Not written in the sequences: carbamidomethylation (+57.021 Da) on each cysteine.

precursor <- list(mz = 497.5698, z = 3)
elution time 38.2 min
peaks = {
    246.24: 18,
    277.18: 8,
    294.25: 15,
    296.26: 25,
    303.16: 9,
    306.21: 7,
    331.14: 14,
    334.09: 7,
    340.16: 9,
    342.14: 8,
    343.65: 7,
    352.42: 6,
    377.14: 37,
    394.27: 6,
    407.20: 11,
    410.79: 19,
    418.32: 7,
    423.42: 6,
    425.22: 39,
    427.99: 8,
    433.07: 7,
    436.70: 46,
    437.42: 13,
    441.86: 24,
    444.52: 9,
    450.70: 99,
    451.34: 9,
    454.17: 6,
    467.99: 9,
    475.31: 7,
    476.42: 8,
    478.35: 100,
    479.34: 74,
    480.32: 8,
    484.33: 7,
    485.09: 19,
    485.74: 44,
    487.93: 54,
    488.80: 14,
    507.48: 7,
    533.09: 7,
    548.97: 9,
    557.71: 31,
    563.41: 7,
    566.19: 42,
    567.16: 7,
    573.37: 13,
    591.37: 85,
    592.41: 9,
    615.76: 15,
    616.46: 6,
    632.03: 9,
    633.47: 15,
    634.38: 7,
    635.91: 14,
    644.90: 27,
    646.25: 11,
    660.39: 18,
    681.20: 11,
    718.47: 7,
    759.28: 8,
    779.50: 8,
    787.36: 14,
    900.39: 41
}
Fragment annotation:
y3 +SDR	377.14
y4 +T	478.35
y5 +I	591.37
y5²⁺	296.26
y11²⁺	644.90
b7	787.36
b7²⁺	394.27
b8 +I	900.39
b8²⁺	450.70
b9²⁺ +I	507.48
b10²⁺ +T	557.71
y5-H2O	573.37
y11-H2O²⁺	635.91
b8-H2O²⁺	441.86
b10-H2O²⁺	548.97
y5 M+1	592.41
Assignment: DSDGHQFIITSDR
Est. probability: 90%
PTMs: none | Elemental formula: C62H95N19O24 | Calculated monoisotopic mass: 1489.6797 Da | Explained intensity: 43% | Bonds covered: 5 of 12 | Protein: tRNA (guanine-N(7)-)-methyltransferase non-catalytic subunit TRM82 (TRM82, Q03774) | Protein positions: 206-218 | Observed mass: 1489.688 Da | Order taken from the database: D1-S2, D3-F7, S11-R13

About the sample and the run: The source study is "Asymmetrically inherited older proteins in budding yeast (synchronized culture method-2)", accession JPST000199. Sample species: Saccharomyces cerevisiae. Experimental condition: run type: fraction series; material: mother cells; time: one synchronized cell cycle from virgin G1 cells; fraction: 2. The protein sample was treated with trypsin for digestion. Instrument: LTQ Orbitrap. Fragment tolerance: 0.5 m/z.